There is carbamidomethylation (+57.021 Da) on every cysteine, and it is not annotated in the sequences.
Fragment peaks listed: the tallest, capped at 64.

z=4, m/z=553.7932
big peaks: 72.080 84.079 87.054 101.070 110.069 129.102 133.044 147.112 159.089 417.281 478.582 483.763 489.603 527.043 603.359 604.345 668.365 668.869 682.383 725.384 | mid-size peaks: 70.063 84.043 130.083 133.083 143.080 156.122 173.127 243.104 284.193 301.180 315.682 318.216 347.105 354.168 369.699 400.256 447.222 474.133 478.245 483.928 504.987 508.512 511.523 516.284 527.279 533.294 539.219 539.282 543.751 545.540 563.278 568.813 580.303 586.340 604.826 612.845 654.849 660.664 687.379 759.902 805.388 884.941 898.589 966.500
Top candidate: SLLRPDFHVAAQNCWVK[Carbamyl]K
How sure: 90%
Lower-ranked matches: none
Molecular formula: C99H154N30O26S
Theoretical neutral mass: 2211.1371 Da
Matched intensity: 61%
Backbone bonds with an ion: 10 of 17
From protein: Triosephosphate isomerase, cytosolic (L484_010743, W9S728)
Measured neutral mass: 2211.144 Da
Identified fragments: imm. H at 110.069, imm. W at 159.089, y1 at 147.112, y3 at 417.281, imm. V at 72.080, b6 at 682.383, b12^2+i at 668.869, imm. N at 87.054, imm. C(cam) at 133.044, b12^2 at 668.365, imm. K-NH3 at 84.079, b8^2 at 483.763, y4 at 603.359, imm. Q at 101.070, y1-H2O at 129.102, b13^2 at 725.384, b9^2 at 533.294, b10^2 at 568.813, a2 at 173.127, internal AA at 143.080, y2 at 318.216, b14^2 at 805.388, y3-NH3 at 400.256, b13^3 at 483.928, imm. P at 70.063, b8 at 966.500, y4-NH3 at 586.340

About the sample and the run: The sample was obtained from Morus alba. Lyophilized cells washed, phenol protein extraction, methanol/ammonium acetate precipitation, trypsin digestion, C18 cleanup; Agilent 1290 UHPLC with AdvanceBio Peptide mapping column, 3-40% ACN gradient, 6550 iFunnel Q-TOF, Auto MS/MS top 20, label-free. The proteins underwent trypsin digestion. Which instrument and fragmentation? 6550 iFunnel Q-TOF LC/MS and CID.